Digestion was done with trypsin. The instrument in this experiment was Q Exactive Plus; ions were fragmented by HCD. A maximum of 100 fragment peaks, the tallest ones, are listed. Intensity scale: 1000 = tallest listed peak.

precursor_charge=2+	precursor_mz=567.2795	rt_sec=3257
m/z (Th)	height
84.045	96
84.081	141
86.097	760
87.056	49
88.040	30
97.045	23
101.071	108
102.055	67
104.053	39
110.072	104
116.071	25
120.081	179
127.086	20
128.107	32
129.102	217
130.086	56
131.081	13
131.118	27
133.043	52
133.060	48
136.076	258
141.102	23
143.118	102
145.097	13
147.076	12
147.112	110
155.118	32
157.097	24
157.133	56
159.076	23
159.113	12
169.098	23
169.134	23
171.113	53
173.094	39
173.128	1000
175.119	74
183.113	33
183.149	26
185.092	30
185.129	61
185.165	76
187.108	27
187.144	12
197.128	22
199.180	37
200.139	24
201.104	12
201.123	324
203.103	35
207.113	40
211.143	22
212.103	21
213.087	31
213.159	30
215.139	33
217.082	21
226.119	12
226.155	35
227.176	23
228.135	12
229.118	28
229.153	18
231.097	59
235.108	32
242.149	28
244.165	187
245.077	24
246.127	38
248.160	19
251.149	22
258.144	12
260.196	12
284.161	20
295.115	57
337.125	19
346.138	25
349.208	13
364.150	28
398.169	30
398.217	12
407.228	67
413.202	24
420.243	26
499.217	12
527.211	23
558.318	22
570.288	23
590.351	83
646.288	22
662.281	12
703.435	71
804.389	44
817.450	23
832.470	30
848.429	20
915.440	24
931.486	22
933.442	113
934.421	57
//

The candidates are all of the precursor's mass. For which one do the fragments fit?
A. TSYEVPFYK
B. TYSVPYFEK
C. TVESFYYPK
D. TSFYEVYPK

C (TVESFYYPK). Ion types: b and y; matched: 1 for A, 1 for B, 7 for C and 4 for D.

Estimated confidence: 99%
Annotated peaks:
immonium E-H2O	84.045
immonium K-NH3	84.081
immonium E	102.055
immonium F	120.081
y1-H2O	129.102
y1-NH3	130.086
immonium Y	136.076
y1	147.112
a2	173.128
b2-H2O	183.113
b2	201.123
y2-H2O	226.155
y2	244.165
int(ESF-H2O)	346.138
int(ESF)	364.150
int(SFY)	398.169
y3	407.228
int(ESFY)	527.211
y4	570.288
y6	804.389
y7	933.442